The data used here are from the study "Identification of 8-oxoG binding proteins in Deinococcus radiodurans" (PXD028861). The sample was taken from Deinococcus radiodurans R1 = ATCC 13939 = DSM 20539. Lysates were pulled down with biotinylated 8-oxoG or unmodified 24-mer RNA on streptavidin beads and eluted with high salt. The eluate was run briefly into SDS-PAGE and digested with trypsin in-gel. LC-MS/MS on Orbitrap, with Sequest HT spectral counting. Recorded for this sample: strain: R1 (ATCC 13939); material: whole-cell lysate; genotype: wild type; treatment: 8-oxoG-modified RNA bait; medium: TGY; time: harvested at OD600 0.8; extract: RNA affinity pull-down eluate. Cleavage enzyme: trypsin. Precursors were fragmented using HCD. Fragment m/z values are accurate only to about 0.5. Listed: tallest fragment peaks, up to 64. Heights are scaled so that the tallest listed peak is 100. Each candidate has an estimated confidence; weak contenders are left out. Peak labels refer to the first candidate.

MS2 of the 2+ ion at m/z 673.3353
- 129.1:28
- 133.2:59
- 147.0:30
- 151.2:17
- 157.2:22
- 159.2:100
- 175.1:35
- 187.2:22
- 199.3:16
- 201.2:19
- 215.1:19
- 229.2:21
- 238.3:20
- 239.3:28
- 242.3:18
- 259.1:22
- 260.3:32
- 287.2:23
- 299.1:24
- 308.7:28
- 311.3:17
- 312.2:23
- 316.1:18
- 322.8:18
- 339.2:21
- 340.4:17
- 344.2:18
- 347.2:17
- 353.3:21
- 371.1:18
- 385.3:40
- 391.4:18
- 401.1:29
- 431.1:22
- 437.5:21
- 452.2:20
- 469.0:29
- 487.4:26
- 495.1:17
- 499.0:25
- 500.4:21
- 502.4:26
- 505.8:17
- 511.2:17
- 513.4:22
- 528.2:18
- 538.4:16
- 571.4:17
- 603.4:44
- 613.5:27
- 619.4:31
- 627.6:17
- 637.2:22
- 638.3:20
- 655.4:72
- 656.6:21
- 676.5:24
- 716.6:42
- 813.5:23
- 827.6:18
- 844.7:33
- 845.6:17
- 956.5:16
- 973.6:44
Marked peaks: 129.1 = y1-H2O, 187.2 = b2, 242.3 = y2-H2O, 260.3 = y2, 487.4 = y4-NH3 or y8 2+, 502.4 = b4, 603.4 = y5, 716.6 = y6, 844.7 = y7, 845.6 = y7 13C, 956.5 = y8-NH3, 973.6 = y8
What it could be: {"ADWEQLVEDIK": 0.99}
Modifications: none | Chemical formula: C60H92N14O21 | Share of listed intensity explained: 21% | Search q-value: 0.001 | Organism: Deinococcus radiodurans | Order not fixed by the main ion series: A1-D2, V7-D9, I10-K11